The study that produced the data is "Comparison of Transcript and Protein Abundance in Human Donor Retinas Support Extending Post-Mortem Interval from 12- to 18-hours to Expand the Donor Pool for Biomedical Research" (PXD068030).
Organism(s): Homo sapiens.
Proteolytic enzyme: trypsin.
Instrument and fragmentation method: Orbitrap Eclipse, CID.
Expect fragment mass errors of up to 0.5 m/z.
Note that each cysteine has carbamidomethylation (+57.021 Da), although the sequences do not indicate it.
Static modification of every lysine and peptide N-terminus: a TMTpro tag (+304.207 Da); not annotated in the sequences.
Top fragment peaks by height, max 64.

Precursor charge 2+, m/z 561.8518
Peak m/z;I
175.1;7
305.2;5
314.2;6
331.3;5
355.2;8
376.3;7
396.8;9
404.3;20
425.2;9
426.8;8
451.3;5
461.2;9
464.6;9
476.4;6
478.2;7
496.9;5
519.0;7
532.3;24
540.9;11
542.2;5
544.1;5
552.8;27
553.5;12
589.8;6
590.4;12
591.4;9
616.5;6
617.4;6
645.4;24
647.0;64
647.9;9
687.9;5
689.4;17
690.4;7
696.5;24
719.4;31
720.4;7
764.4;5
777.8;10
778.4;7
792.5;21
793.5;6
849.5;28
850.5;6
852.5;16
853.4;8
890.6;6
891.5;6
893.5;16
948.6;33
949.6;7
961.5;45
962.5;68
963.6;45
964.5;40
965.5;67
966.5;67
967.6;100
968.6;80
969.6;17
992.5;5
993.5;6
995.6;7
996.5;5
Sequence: VQIFGVR (almost certain, 99%)
Taxon: Homo sapiens
Neutral mass: 1121.689 Da
Ions assigned: y1 (175.1), y3 (331.3), y4 (478.2), y5 (591.4), y6 (719.4), b1 (404.3), b2 (532.3), b3 (645.4), b4 (792.5), b5 (849.5), b6 (948.6), y3-NH3 (314.2), y4-NH3 (461.2), a1 (376.3), a3 (617.4), a4 (764.4), precursor-H2O++ (552.8), y6 iso1 (720.4), b4 iso1 (793.5), b5 iso1 (850.5), b6 iso1 (949.6)